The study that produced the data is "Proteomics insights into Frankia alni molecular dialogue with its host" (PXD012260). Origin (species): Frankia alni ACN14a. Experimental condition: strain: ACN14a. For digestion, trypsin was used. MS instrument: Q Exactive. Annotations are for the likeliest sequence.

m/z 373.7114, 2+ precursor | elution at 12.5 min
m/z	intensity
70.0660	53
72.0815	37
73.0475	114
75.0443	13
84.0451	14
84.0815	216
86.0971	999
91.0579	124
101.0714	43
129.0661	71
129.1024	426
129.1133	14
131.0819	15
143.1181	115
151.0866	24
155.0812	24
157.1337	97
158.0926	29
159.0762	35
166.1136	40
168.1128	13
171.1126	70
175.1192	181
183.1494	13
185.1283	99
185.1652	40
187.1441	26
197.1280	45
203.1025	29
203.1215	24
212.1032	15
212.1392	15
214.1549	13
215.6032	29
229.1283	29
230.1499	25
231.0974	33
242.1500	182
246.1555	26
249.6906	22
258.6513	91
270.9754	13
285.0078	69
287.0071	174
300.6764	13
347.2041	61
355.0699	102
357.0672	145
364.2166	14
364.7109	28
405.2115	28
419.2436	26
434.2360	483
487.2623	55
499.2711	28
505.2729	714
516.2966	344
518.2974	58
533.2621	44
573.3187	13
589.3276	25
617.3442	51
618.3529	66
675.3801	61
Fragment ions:
| m/z | ion |
|---|---|
| 86.0971 | imm L/I |
| 101.0714 | a2 |
| 129.0661 | b2 |
| 129.1133 | imm R |
| 131.0819 | AS-CO internal |
| 143.1181 | GL-CO internal |
| 157.1337 | LA-CO internal |
| 158.0926 | y1-NH3 |
| 159.0762 | AS internal |
| 171.1126 | GL internal |
| 175.1192 | y1 |
| 185.1283 | LA internal |
| 214.1549 | a3 |
| 229.1283 | y2-NH3 |
| 242.1500 | b3 |
| 246.1555 | y2 |
| 300.6764 | y6-H2O++ |
| 347.2041 | y3 |
| 434.2360 | y4 |
| 487.2623 | y5-H2O |
| 505.2729 | y5 |
| 618.3529 | y6 |
| 675.3801 | y7 |
First choice: AGLASTAR (confidence 99%)
Modified residues: none | Elemental formula: C30H55N11O11 | Monoisotopic mass: 745.4083 Da | Intensity explained: 57% | Bonds covered: 7 of 7 | Species: Frankia alni | Neutral mass: 745.408 Da | Residues whose order the peaks leave open: none